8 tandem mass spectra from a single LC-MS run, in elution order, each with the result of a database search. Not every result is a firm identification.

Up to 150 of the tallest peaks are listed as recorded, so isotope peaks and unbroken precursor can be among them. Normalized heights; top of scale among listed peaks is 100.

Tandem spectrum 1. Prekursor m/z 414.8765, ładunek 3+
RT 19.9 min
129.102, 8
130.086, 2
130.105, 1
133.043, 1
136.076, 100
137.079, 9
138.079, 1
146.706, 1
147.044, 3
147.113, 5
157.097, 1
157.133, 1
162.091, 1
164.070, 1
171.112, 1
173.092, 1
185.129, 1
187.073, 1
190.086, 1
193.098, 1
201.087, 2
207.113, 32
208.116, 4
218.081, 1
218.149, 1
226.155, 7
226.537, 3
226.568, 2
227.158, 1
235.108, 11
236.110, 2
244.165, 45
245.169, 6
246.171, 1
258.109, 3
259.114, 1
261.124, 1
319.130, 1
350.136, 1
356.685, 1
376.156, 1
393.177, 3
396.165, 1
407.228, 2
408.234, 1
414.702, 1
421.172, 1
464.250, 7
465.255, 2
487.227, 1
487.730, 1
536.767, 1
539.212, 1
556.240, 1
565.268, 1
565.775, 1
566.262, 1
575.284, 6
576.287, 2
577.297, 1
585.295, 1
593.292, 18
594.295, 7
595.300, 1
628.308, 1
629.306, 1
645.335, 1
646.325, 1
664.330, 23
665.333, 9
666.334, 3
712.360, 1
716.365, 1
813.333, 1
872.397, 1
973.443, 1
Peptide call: IGVTC[Carbamidomethyl]HEEVAK (0.90)
PTMs: carbamidomethylation on C5
Neutral mass: 1241.608 Da
Fragment matches:
y1: 147.113
y2: 218.149
y6: 712.360
y6++: 356.685
y7: 872.397
y8: 973.443
y8++: 487.227
y9++: 536.767
y10++: 565.268
b2: 171.112
y1-H2O: 129.102
y1-NH3: 130.086
immonium C(cam): 133.043
y1-H2O isotope: 130.105
y8++ isotope: 487.730
Further peaks fit a co-eluting peptide: YAEGYPK/2 at m/z 414.20, with b2 235.108, y2 244.165, y3 407.228, b4 421.172, y4 464.250, y5 593.292, y6 664.330

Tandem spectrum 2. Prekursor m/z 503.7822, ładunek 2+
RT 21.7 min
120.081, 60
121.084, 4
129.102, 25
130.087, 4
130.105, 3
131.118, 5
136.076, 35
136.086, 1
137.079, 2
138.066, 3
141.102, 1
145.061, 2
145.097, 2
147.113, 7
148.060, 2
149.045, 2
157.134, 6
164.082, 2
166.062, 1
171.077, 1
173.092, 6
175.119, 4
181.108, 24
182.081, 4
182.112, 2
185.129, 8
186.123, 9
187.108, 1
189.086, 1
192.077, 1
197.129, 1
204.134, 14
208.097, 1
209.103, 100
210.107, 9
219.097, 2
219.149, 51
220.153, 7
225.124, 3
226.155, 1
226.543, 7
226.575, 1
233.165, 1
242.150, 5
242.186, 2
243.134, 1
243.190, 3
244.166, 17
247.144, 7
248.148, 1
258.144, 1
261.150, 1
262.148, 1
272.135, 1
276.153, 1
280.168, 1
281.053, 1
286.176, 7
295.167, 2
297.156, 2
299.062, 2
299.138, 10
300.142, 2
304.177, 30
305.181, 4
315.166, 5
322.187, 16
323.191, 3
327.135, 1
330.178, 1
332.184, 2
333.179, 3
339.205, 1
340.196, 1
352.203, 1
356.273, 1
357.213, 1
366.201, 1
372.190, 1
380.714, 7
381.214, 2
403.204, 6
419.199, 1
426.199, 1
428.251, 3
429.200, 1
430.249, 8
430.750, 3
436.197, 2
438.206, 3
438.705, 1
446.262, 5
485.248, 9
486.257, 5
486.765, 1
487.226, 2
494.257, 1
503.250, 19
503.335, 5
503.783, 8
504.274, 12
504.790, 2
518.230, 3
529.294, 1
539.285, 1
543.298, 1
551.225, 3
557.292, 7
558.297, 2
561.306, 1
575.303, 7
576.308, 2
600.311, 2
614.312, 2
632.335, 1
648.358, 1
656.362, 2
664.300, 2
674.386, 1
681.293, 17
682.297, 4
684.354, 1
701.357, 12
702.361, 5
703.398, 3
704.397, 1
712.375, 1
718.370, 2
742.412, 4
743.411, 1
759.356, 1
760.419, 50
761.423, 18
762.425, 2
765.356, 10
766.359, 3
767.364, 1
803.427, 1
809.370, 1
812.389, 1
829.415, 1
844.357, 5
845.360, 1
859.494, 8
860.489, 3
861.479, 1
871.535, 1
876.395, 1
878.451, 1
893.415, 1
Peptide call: FVGKELEGK (0.99)
PTMs: none
Neutral mass: 1005.550 Da
Fragment matches:
y1: 147.113
y2: 204.134
y3: 333.179
y4: 446.262
y5: 575.303
y6: 703.398
y6++: 352.203
y7: 760.419
y7++: 380.714
y8: 859.494
y8++: 430.249
b2: 247.144
b5: 561.306
b6: 674.386
b7: 803.427
y1-H2O: 129.102
y1-NH3: 130.087
y2-H2O: 186.123
y2-NH3: 187.108
y3-H2O: 315.166
y4-H2O: 428.251
y5-H2O: 557.292
y7-H2O: 742.412
b5-H2O: 543.298
a2: 219.149
parent++: 503.783
int ELEG: 429.200
immonium F: 120.081
immonium F isotope: 121.084
y1-H2O isotope: 130.105
a2 isotope: 220.153
b2 isotope: 248.148
y7++ isotope: 381.214
y8++ isotope: 430.750
y5-H2O isotope: 558.297
y5 isotope: 576.308
y6 isotope: 704.397
y7-H2O isotope: 743.411
y7 isotope: 761.423
y7 2nd isotope: 762.425
Further peaks fit a co-eluting peptide: YYYDNNR/2 at m/z 504.21, with y1 175.119, b2 327.135, y3 403.204, y4 518.230, y5 681.293, y6 844.357

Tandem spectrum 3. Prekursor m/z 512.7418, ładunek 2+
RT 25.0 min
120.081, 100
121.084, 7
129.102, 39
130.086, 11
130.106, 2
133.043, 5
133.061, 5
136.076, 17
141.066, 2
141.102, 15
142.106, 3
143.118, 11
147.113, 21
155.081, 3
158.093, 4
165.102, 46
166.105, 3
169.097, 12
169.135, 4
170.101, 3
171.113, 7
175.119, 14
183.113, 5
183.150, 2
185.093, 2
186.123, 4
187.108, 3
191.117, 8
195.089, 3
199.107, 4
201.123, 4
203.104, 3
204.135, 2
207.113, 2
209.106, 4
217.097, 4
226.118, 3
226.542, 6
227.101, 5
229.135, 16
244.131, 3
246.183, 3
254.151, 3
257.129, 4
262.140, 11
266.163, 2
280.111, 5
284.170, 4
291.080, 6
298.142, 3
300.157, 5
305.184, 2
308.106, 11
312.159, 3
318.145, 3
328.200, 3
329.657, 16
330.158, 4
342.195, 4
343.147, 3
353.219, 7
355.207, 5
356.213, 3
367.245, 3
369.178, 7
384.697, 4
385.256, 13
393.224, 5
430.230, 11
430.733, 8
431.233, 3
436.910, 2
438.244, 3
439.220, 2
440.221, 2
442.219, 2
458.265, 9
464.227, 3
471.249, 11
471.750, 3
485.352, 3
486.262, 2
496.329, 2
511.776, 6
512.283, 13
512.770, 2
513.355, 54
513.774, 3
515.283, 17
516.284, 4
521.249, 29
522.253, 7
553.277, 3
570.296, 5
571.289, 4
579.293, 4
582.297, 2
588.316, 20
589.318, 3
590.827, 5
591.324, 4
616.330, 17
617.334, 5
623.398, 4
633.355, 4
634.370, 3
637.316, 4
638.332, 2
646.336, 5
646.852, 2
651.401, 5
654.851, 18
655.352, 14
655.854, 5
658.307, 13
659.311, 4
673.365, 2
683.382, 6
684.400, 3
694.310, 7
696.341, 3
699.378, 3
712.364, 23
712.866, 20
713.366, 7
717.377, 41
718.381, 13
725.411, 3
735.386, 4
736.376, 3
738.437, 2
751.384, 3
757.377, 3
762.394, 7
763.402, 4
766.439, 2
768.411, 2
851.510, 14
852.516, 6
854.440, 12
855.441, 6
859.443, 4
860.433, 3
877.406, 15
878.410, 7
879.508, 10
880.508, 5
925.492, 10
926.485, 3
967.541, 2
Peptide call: FC[Carbamidomethyl]TTGPVDK (0.99)
PTMs: carbamidomethylation on C2
Neutral mass: 1023.469 Da
Fragment matches:
y1: 147.113
y2: 262.140
y4: 458.265
y5: 515.283
y6: 616.330
y7: 717.377
y8: 877.406
b2: 308.106
y1-H2O: 129.102
y1-NH3: 130.086
y2-H2O: 244.131
y6-NH3++: 300.157
a2: 280.111
int GPV: 254.151
int GPVD: 369.178
immonium F: 120.081
immonium C(cam): 133.043
immonium F isotope: 121.084
y1-H2O isotope: 130.106
y5 isotope: 516.284
y6 isotope: 617.334
y7 isotope: 718.381
y8 isotope: 878.410
Further peaks fit a co-eluting peptide: IDQGRLPVHGSMAR/3 at m/z 512.94, with y1 175.119, y4 464.227, y5 521.249, b5 570.296, y6 658.307, b6 683.382, y7 757.377, b8 879.508

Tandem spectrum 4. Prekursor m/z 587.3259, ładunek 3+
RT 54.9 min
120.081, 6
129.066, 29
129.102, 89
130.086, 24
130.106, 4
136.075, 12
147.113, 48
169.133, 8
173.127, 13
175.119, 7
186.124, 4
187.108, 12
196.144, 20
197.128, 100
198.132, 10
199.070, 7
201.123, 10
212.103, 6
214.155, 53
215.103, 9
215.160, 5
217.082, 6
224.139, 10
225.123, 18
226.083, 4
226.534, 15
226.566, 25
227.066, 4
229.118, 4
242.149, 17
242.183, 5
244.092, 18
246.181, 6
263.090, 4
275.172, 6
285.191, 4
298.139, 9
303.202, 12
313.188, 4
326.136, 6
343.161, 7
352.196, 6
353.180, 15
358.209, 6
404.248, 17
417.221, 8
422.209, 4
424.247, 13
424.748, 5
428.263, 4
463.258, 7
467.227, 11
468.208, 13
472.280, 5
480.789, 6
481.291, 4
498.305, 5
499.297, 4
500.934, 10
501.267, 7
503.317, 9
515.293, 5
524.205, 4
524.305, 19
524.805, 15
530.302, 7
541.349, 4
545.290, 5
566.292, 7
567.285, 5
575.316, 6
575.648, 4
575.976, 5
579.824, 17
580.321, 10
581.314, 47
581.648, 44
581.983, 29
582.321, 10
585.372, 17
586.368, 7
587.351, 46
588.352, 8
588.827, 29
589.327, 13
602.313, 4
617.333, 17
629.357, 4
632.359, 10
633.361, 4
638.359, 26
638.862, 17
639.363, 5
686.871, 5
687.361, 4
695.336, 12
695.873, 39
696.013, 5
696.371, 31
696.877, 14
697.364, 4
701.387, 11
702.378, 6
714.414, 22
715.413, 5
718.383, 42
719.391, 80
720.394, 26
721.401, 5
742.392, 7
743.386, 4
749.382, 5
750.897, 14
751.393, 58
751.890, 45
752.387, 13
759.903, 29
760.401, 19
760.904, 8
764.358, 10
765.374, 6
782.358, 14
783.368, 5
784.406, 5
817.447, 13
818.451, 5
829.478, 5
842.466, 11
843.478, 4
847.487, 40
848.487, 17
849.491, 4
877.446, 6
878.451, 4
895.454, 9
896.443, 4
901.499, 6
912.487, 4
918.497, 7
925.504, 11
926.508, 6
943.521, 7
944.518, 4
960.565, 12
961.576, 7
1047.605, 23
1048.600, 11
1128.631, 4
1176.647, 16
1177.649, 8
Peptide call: RLTTLEQTVTSLNQR (0.99)
PTMs: none
Neutral mass: 1758.956 Da
Fragment matches:
y1: 175.119
y3: 417.221
y4: 530.302
y5: 617.333
y6: 718.383
y7: 817.447
y8: 918.497
b3++: 186.124
b5: 585.372
b6: 714.414
b7: 842.466
b8: 943.521
b8-H2O: 925.504
b8-H2O++: 463.258
b6 isotope: 715.413
y7 isotope: 818.451
b8-H2O isotope: 926.508
b8 isotope: 944.518
Further peaks fit a co-eluting peptide: QIQDVESLKSEVTGVK/3 at m/z 587.32, with y1 147.113, b2 242.149, y2 246.181, y3 303.202, y4 404.248, y5 503.317, y6 632.359, y7 719.391, y8 847.487, y9 960.565, y10 1047.605, y11 1176.647

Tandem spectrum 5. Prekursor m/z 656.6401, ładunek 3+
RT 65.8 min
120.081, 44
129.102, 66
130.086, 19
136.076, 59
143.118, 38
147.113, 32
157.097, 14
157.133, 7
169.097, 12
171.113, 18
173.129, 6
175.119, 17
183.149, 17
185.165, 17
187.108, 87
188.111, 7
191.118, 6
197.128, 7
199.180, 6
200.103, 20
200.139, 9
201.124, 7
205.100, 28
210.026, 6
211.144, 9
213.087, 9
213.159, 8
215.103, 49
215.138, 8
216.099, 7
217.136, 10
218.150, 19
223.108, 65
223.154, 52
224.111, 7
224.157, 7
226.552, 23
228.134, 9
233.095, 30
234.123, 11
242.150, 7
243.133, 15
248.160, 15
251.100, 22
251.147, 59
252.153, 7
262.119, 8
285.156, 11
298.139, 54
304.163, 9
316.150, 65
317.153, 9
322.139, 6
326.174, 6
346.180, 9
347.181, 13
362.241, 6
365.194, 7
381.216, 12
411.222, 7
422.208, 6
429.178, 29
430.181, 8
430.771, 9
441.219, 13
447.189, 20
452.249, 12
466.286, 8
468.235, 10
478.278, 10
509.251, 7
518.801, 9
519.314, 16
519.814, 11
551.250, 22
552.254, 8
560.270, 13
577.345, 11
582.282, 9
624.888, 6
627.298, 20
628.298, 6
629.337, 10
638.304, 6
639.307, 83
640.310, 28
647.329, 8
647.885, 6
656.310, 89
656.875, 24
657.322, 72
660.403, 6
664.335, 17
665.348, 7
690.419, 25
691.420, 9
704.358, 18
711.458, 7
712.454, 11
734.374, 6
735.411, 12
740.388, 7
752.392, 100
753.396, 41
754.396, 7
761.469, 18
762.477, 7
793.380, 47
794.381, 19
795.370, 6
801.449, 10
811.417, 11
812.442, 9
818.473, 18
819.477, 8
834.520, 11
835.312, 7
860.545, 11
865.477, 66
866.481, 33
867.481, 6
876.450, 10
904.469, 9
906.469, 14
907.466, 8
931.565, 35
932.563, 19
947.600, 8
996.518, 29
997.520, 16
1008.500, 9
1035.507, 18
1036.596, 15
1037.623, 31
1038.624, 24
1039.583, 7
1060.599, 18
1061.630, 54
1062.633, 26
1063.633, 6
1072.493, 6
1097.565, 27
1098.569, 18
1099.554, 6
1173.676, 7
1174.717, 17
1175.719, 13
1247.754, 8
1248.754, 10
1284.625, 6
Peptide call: SYAQVAFENM[Oxidation]ALWHER (0.90)
PTMs: oxidation on M10
Neutral mass: 1966.898 Da
Fragment matches:
y1: 175.119
y2: 304.163
y3: 441.219
y4: 627.298
y5: 740.388
y6: 811.417
y8: 1072.493
b2: 251.100
b3: 322.139
y8-CH4SO: 1008.500
b2-H2O: 233.095
a2: 223.108
immonium F: 120.081
immonium Y: 136.076
a2 isotope: 224.111
y4 isotope: 628.298
Further peaks fit a co-eluting peptide: DVTMIIGNGYTK/2 at m/z 656.34, with y1 147.113, b2 215.103, y2 248.160, b3 316.150, y3 411.222, b4 447.189, b5 560.270, y6 639.307, y7 752.392, y8 865.477, y9 996.518, y10 1097.565

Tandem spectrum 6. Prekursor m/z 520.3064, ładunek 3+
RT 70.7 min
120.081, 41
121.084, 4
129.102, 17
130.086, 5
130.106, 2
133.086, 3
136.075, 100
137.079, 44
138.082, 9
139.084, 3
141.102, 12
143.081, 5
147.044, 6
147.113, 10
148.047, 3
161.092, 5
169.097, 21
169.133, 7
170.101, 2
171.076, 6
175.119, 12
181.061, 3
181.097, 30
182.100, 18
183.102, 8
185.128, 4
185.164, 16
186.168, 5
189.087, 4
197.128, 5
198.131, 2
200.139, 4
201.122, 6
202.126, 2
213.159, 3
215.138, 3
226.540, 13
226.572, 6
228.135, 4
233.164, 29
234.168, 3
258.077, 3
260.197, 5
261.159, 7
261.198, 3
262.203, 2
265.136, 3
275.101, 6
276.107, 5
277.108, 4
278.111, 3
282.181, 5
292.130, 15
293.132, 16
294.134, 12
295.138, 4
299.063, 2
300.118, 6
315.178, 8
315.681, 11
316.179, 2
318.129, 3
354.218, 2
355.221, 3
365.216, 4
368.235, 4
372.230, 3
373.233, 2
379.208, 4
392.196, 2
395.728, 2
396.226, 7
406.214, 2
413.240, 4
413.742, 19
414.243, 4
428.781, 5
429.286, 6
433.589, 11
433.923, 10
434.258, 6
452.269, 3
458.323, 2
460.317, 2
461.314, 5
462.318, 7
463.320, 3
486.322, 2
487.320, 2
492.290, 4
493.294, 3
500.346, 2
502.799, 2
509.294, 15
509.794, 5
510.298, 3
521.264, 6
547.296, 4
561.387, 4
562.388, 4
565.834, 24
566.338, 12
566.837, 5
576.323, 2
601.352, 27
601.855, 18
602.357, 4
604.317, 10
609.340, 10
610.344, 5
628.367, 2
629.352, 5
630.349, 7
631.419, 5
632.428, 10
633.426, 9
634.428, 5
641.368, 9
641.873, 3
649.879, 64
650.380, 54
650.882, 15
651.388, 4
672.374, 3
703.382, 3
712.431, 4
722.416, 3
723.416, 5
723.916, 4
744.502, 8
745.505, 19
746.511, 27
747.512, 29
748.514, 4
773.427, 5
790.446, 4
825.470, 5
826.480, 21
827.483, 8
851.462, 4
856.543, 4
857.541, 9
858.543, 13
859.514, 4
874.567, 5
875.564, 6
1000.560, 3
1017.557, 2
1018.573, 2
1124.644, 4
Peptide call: IFPAINITLSGTRR (0.99)
PTMs: none
Neutral mass: 1557.897 Da
Fragment matches:
y1: 175.119
y5: 576.323
y7: 790.446
y7++: 395.728
y8++: 452.269
y9++: 509.294
y10++: 565.834
y11++: 601.352
y12++: 649.879
y12+++: 433.589
y13++: 723.416
b2: 261.159
y6-NH3: 672.374
y7-NH3: 773.427
y9-NH3: 1000.560
y12-NH3++: 641.368
a2: 233.164
int PAI: 282.181
int GTR: 315.178
int PAIN: 396.226
immonium F: 120.081
immonium F isotope: 121.084
a2 isotope: 234.168
int GTR isotope: 316.179
y12+++ isotope: 433.923
y12+++ 2nd isotope: 434.258
y9++ isotope: 509.794
y9++ 2nd isotope: 510.298
y10++ isotope: 566.338
y10++ 2nd isotope: 566.837
y11++ isotope: 601.855
y11++ 2nd isotope: 602.357
y12-NH3++ isotope: 641.873
y12++ isotope: 650.380
y12++ 2nd isotope: 650.882
y12++ 3rd isotope: 651.388
y13++ isotope: 723.916
Further peaks fit a co-eluting peptide: KSNLIGVFVGPQFR/3 at m/z 521.30, with y4 547.296, y5 604.317, y6 703.382, b7 712.431

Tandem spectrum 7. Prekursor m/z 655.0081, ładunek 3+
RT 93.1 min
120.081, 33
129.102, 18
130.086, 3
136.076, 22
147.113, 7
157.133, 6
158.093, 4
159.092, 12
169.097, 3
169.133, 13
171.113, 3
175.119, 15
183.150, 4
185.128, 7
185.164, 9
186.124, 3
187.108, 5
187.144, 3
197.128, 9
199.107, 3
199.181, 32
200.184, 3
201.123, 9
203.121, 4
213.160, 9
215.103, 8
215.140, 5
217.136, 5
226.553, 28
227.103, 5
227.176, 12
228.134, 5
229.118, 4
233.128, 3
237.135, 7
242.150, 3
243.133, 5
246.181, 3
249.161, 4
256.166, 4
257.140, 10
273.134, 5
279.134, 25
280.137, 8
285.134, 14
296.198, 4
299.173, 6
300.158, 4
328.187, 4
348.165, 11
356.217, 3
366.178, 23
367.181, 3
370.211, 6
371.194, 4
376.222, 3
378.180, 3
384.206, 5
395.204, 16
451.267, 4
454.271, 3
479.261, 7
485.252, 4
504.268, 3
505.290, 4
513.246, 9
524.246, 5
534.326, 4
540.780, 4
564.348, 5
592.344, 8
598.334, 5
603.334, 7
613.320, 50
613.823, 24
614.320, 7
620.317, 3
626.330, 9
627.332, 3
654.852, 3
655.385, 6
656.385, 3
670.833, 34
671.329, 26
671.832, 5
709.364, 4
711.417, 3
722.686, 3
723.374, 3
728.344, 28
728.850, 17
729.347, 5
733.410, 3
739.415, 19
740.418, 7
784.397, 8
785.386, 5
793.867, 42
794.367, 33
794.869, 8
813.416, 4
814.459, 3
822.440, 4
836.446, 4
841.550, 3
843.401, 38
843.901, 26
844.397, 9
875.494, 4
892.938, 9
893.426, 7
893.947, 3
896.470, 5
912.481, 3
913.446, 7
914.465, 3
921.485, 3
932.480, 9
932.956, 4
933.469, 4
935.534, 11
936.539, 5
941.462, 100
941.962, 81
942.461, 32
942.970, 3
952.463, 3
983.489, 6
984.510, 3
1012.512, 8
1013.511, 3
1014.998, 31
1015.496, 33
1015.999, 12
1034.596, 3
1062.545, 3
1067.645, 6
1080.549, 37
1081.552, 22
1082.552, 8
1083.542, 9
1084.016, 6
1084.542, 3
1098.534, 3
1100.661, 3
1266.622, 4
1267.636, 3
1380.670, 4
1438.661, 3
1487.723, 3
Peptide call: VDIAALNWPSYLDAMRK (0.90)
PTMs: none
Neutral mass: 1962.002 Da
Fragment matches:
y1: 147.113
y4: 505.290
y5: 620.317
y6: 733.410
y7: 896.470
y8: 983.489
y9: 1080.549
y9++: 540.780
y10: 1266.622
y11: 1380.670
y16++: 932.480
b2: 215.103
b3: 328.187
y1-H2O: 129.102
y1-NH3: 130.086
y9-H2O: 1062.545
a2: 187.108
immonium Y: 136.076
immonium W: 159.092
y9 isotope: 1081.552
y9 2nd isotope: 1082.552
y10 isotope: 1267.636

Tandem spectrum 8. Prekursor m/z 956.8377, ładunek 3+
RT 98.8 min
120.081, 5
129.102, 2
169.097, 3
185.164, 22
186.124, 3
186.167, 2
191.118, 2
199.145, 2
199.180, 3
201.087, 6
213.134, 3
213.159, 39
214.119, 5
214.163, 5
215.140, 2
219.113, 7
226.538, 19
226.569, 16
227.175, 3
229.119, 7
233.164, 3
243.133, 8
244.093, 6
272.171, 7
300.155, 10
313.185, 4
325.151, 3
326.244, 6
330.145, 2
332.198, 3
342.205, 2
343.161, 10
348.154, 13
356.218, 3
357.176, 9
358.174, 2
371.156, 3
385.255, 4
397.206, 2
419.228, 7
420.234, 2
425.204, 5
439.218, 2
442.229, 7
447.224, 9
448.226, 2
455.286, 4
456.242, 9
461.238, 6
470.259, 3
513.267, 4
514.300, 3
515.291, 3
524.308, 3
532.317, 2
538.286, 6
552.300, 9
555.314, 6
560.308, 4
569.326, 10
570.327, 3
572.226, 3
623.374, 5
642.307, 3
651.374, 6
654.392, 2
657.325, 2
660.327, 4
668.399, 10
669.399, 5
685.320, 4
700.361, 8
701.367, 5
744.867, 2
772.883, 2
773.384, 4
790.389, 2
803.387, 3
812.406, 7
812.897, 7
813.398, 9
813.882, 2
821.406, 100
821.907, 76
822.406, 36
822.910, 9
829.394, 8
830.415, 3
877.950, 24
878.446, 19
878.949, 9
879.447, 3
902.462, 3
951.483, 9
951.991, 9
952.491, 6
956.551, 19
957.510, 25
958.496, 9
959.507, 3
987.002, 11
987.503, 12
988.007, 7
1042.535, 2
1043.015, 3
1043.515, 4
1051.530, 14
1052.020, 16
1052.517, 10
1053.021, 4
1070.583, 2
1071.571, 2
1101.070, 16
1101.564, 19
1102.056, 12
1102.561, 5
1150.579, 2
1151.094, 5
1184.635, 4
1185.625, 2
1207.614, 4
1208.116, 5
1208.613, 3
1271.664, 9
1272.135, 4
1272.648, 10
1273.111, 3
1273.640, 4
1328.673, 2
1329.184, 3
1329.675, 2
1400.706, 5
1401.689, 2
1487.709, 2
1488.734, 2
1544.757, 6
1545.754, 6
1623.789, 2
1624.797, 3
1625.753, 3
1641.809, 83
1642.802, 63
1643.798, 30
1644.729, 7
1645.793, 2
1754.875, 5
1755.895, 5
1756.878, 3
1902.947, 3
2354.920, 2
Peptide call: VLIENVVEAFLPGSESNIKEGEELPR (0.50); or VLIENVVEAFLPGSESNLKEGEELPR (0.50)
Neutral mass: 2867.491 Da
Fragment matches under the best match:
y2: 272.171
y3: 385.255
y4: 514.300
y6: 700.361
y7: 829.394
y9: 1070.583
y10: 1184.635
y11: 1271.664
y12: 1400.706
y14: 1544.757
y14++: 772.883
y15: 1641.809
y15++: 821.406
y16: 1754.875
y16++: 877.950
y17++: 951.483
y18++: 987.002
y19++: 1051.530
y20++: 1101.070
y21++: 1150.579
y22++: 1207.614
y23++: 1272.135
y24++: 1328.673
b2: 213.159
b3: 326.244
b4: 455.286
b5: 569.326
b6: 668.399
y15-H2O: 1623.789
y15-NH3: 1624.797
y15-H2O++: 812.406
y15-NH3++: 812.897
y19-NH3++: 1043.015
b5-NH3: 552.300
b6-NH3: 651.374
a2: 185.164
int NV-CO: 186.124
int AF-CO: 191.118
int VV: 199.145
int LI-CO: 199.180
int EA: 201.087
int NV: 214.119
int IE-CO: 215.140
int AF: 219.113
int LI: 227.175
int VE: 229.119
int IE: 243.133
int EN: 244.093
int VEA: 300.155
int NVV: 313.185
int ENV-H2O: 325.151
int EAF-H2O: 330.145
int AFL: 332.198
int ENV: 343.161
int EAF: 348.154
int LIE: 356.218
int IEN: 357.176
int PGSE: 371.156
int ENVV: 442.229
int VEAF: 447.224
int IENV: 456.242
int EAFL: 461.238
int LIEN: 470.259
immonium F: 120.081
a2 isotope: 186.167
b2 isotope: 214.163
int VEAF isotope: 448.226
b5 isotope: 570.327
b6 isotope: 669.399
y6 isotope: 701.367
y14++ isotope: 773.384
y15-NH3++ isotope: 813.398
y15++ isotope: 821.907
y15++ 2nd isotope: 822.406
y15++ 3rd isotope: 822.910
y16++ isotope: 878.446
y16++ 2nd isotope: 878.949
y16++ 3rd isotope: 879.447
y17++ isotope: 951.991
y17++ 2nd isotope: 952.491
y18++ isotope: 987.503
y18++ 2nd isotope: 988.007
y19-NH3++ isotope: 1043.515
y20++ isotope: 1101.564
y20++ 2nd isotope: 1102.056
y20++ 3rd isotope: 1102.561
y22++ isotope: 1208.116
y22++ 2nd isotope: 1208.613
y24++ isotope: 1329.184
y24++ 2nd isotope: 1329.675
y14 isotope: 1545.754
y15 isotope: 1642.802
y15 2nd isotope: 1643.798

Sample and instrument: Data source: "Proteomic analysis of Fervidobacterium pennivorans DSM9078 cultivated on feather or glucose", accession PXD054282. The biological material was derived from Fervidobacterium pennivorans DSM 9078. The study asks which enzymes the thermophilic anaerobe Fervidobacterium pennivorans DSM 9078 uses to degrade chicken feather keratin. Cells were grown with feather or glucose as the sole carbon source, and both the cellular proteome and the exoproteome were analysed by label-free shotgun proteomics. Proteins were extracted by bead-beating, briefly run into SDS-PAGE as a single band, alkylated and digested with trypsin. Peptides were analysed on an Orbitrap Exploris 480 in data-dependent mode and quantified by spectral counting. Digest: trypsin. Acquired on Orbitrap Exploris 480.